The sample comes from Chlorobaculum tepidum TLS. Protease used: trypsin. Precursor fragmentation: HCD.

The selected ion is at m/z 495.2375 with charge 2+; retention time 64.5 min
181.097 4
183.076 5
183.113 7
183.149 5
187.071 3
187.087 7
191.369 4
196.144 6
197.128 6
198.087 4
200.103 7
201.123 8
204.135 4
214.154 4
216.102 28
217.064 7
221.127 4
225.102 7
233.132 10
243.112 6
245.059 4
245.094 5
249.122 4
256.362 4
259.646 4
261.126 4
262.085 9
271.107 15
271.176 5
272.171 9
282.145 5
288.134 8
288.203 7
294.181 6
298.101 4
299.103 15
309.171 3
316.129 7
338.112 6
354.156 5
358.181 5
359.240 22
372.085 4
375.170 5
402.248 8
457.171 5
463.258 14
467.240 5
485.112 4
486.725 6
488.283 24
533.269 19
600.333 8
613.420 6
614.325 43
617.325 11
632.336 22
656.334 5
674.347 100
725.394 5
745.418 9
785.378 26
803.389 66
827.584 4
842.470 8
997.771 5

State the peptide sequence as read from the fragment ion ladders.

Taking the precursor at m/z 495.2375 with its charge of 2+, we get a neutral mass of 988.460 Da.

The y-ion series, read from the C-terminus, with a start of 19.018 (water plus a proton):
y2 288.203: +269.185 = a gap that may be L/I + R (this step gives no order)
y3 359.240: +71.037 = A
y4 488.283: +129.043 = E
y5 617.325: +129.042 = E
y6 674.347: +57.022 = G
y7 803.389: +129.042 = E
The gap from the last y ion to the whole peptide (MH+) is 186.08, which corresponds to W

Result: WEGEEA<gap 269.185>, incomplete where a mass is shown.

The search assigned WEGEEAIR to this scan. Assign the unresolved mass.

IR weighs 269.185, for the gap of 269.185.
Total: 988.461 Da calculated, 988.460 Da from the precursor.

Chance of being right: 99%
Peak annotations: 187.071 is EG internal, 271.176 is y2-NH3, 288.134 is a2, 288.203 is y2, 316.129 is b2, 359.240 is y3, 486.725 is p-NH3++, 488.283 is y4, 617.325 is y5, 656.334 is y6-H2O, 674.347 is y6, 785.378 is y7-H2O, 803.389 is y7